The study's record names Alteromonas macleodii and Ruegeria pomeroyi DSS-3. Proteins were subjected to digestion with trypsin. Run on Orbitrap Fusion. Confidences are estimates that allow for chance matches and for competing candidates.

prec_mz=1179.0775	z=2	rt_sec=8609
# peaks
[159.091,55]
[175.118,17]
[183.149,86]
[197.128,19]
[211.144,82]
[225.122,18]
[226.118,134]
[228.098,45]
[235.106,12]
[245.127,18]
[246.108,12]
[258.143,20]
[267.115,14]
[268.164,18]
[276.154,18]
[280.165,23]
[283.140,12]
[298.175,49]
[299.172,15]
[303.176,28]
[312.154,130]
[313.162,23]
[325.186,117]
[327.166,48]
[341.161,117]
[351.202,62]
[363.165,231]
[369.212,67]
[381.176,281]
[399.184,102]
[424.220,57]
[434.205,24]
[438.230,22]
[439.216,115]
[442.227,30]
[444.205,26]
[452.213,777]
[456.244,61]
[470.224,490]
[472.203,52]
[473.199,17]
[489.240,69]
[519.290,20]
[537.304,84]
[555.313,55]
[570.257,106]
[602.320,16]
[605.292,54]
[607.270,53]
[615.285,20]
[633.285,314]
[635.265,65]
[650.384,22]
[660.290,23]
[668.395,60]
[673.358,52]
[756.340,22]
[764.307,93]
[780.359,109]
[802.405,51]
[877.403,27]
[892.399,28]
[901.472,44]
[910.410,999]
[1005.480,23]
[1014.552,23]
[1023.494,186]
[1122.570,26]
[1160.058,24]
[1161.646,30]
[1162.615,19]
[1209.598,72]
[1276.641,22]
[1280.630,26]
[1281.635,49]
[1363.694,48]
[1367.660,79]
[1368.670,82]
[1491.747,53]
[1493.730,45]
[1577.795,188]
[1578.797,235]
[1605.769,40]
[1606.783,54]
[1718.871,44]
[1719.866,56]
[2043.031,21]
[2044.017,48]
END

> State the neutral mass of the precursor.
Result 2356.140 Da; calc: (m/z − 1.00728) × 2.

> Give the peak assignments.
y7+ = 910.410, b5-H2O+ = 452.213, b5+ = 470.224, b6+ = 633.285, b4-H2O+ = 381.176, y14+ 13C = 1578.797, y14+ = 1577.795, y8+ = 1023.494, b3+ = 312.154, internal PGW = 341.161, y3+ = 439.216, b7+ = 780.359, y4+ = 570.257, b4+ = 399.184, internal PGWMYE = 764.307, internal PI-CO = 183.149, y12+ 13C = 1368.670, internal PI = 211.144, y12+ = 1367.660, y10+ = 1209.598, internal PISA = 369.212, internal PGWMY = 635.265, internal PISAS = 456.244, internal PISASV = 555.313, imm(W) = 159.091, a6+ = 605.292, internal PGWM = 472.203, internal PIS = 298.175, internal SSA-H2O = 228.098, a5+ = 442.227, y7-H2O+ = 892.399, b8+ = 877.403, y9+ = 1122.570, y11+ = 1280.630, internal PIS-H2O = 280.165, y8-H2O+ = 1005.480, y5+ = 756.340, y2-H2O+ = 258.143, a2+ = 197.128, b2+ = 225.122, internal FP = 245.127, internal IPG = 268.164, y2+ = 276.154, internal AY = 235.106, internal SSA = 246.108

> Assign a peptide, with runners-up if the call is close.
1. [-17.0265]-QLSSAYFPISASVIPGWMYEK, secure, 99%
Apparently also in the isolation window: LTAFVNSTPDFTAQPQVINGASDFLVEALGEAGR, 3+, precursor 1179.26. Ions: y1+ = 175.118, y3+ = 303.176, y5+ = 489.240, y6+ = 602.320, y7+ = 673.358, y8+ = 802.405, y9+ = 901.472, y10+ = 1014.552, y12+ = 1276.641, y15+ = 1491.747, b14+ = 1493.730, y17+ = 1718.871, y20+ = 2043.031